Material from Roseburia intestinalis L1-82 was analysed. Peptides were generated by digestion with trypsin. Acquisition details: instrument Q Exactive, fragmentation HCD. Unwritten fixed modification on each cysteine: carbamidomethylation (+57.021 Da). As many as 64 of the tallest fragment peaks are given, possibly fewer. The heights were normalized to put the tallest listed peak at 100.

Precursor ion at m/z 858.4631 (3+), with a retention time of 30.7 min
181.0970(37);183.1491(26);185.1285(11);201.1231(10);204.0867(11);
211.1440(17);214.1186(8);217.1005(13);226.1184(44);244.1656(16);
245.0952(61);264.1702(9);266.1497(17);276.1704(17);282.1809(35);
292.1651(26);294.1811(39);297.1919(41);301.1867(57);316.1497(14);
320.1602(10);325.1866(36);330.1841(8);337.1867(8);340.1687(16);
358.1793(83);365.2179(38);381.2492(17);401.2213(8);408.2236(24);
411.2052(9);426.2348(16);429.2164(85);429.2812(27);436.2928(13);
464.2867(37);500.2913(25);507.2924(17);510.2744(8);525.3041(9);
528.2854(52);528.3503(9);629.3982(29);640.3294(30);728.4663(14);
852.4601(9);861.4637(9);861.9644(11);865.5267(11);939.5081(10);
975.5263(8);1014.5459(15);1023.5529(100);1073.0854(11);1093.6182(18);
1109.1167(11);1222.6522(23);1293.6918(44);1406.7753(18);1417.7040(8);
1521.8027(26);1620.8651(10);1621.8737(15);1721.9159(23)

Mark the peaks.
| m/z | ion |
|---|---|
| 244.1656 | y2 |
| 301.1867 | y3 |
| 429.2812 | y4 |
| 528.3503 | y5 |
| 629.3982 | y6 |
| 728.4663 | y7 |
| 865.5267 | y8 |
| 1093.6182 | y10 |
| 1222.6522 | y11 |
| 1293.6918 | y12 |
| 1406.7753 | y13 |
| 1521.8027 | y14 |
| 1620.8651 | y15 |
| 1721.9159 | y16 |
| 861.4637 | y16^2+ |
| 939.5081 | y18^2+ |
| 1023.5529 | y20^2+ |
| 1073.0854 | y21^2+ |
| 245.0952 | b2 |
| 358.1793 | b3 |
| 429.2164 | b4 |
| 528.2854 | b5 |
| 852.4601 | b9 |
| 1014.5459 | y20-H2O^2+ |
| 181.0970 | b2-CH4SO |
| 294.1811 | b3-CH4SO |
| 340.1687 | b3-H2O |
| 365.2179 | b4-CH4SO |
| 411.2052 | b4-H2O |
| 464.2867 | b5-CH4SO |
| 510.2744 | b5-H2O |
| 217.1005 | a2 |
| 330.1841 | a3 |
| 401.2213 | a4 |
| 500.2913 | a5 |
| 183.1491 | internal PI-CO |
| 185.1285 | internal IA |
| 201.1231 | internal VT |
| 211.1440 | internal PI |
| 226.1184 | internal PAG |
| 282.1809 | internal PIA |
| 316.1497 | internal TVD |
| 325.1866 | internal VPAG |
| 381.2492 | internal PIAV |
| 426.2348 | internal PAGVT |
| 525.3041 | internal PAGVTV |
| 861.9644 | y16^2+ isotope |
| 1621.8737 | y15 isotope |

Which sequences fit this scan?
1) M(+15.99)PIAVPAGVTVDIAENNHVTVKGPK, probability 99%

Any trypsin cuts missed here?
1 skipped, after K22.

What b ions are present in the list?
b2, b3, b4, b5 and b9.

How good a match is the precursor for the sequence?
The deviation from the calculated m/z of 858.4634 is -0.3 ppm.

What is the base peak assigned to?
The annotation at m/z 1023.5529 is y20^2+, which stands for the last 20 residues (PAGVTVDIAENNHVTVKGPK), charge 2+.